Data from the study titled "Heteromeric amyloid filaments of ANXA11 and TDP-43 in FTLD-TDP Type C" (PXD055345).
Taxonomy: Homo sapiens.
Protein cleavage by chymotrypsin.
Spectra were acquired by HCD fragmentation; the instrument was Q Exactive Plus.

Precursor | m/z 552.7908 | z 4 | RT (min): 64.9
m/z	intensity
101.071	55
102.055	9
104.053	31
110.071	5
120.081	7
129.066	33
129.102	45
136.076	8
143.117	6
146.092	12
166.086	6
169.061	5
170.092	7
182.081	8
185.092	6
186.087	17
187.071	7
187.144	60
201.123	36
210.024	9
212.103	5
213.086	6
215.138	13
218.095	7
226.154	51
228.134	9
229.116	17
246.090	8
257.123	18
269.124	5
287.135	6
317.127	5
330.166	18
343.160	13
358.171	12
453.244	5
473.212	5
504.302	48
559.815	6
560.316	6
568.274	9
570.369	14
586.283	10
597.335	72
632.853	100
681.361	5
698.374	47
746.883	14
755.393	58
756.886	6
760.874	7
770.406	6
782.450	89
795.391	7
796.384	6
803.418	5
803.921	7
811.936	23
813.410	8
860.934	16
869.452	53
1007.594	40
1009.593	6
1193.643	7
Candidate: AGQTLDINMAGEPKPDRPKGL [high]
Mass error: -1.2 ppm
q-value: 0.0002
Protein match: RNA-binding protein Raly (RALY, Q9UKM9)
Species: Homo sapiens
Order taken from the database: A1-G2, G11-E12, P13-K14, P15-D16, R17-L21
Fragment assignments:
632.853 → y12²⁺
782.450 → y7
597.335 → y11²⁺
187.144 → int TL-CO
755.393 → y14²⁺
101.071 → a2
869.452 → y16²⁺
226.154 → int PK
504.302 → y9²⁺
698.374 → y13²⁺
1007.594 → y9
201.123 → int LD-CO
129.066 → b2
104.053 → immonium M
811.936 → y15²⁺
330.166 → int TLD
257.123 → b3
229.116 → int LD
186.087 → int GQ
860.934 → y16-NH3²⁺
746.883 → y14-NH3²⁺
570.369 → y5
343.160 → int DIN
215.138 → int TL
358.171 → b4
586.283 → b6
568.274 → b6-H2O
228.134 → int IN
102.055 → immonium E
813.410 → b8
246.090 → int NM
795.391 → b8-H2O
187.071 → int GE
803.921 → y15-NH3²⁺ 13C
218.095 → int NM-CO
796.384 → b8-NH3
560.316 → y10-NH3²⁺
559.815 → y10-H2O²⁺
185.092 → int PD-CO
213.086 → int PD
287.135 → int GQT
453.244 → b5-H2O
269.124 → int GQT-H2O
317.127 → int NMA
169.061 → int GE-H2O
681.361 → b7-H2O
803.418 → y15-NH3²⁺